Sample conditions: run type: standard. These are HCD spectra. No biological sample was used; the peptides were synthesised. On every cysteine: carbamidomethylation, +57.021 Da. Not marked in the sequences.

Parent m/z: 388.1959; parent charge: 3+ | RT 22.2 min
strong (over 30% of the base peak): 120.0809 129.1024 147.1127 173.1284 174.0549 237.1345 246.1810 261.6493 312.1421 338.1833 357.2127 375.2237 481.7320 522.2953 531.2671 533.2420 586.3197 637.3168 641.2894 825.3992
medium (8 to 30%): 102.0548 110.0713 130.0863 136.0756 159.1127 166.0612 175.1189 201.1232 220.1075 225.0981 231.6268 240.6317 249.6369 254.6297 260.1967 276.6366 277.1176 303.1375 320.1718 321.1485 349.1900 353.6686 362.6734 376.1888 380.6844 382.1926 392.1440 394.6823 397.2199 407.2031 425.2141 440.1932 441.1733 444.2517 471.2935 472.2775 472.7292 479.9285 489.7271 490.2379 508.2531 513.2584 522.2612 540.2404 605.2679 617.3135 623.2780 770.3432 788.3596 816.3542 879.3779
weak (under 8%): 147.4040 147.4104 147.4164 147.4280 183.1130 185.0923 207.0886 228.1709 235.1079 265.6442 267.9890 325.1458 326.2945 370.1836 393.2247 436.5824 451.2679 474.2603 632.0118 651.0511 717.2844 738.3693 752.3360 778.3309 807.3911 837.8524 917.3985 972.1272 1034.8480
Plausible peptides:
  TVHSTDFEVK (99%)
Modified residues: none | Molecular formula: C51H79N13O18 | Error: -0.6 ppm | Matched intensity: 67% | Cleavages seen: 9 of 9 | Neutral mass: 1161.566 Da | Order not fixed by the main ion series: none
Ion assignments: y1 at 147.1127; y2 at 246.1810; y3 at 375.2237; y4 at 522.2953; y4²⁺ at 261.6493; y5 at 637.3168; y6 at 738.3693; y7 at 825.3992; y8²⁺ at 481.7320; y9²⁺ at 531.2671; b2 at 201.1232; b3 at 338.1833; b4 at 425.2141; b6 at 641.2894; b6²⁺ at 321.1485; b7 at 788.3596; b7²⁺ at 394.6823; b8 at 917.3985; y1-H2O at 129.1024; y1-NH3 at 130.0863; y2-H2O at 228.1709; y3-H2O at 357.2127; y7-H2O at 807.3911; y8-H2O²⁺ at 472.7292; y9-H2O²⁺ at 522.2612; b2-H2O at 183.1130; b3-H2O at 320.1718; b4-H2O at 407.2031; b5-H2O at 508.2531; b5-H2O²⁺ at 254.6297; b6-H2O at 623.2780; b6-H2O²⁺ at 312.1421; b7-H2O at 770.3432; a2 at 173.1284; a4 at 397.2199; precursor-H2O³⁺ at 382.1926; int HS-H2O at 207.0886; int HS at 225.0981; int VH at 237.1345; int FE at 277.1176; int FEV at 376.1888; int DFE at 392.1440; int HSTD at 441.1733; Imm-E at 102.0548; Imm-H at 110.0713; Imm-F at 120.0809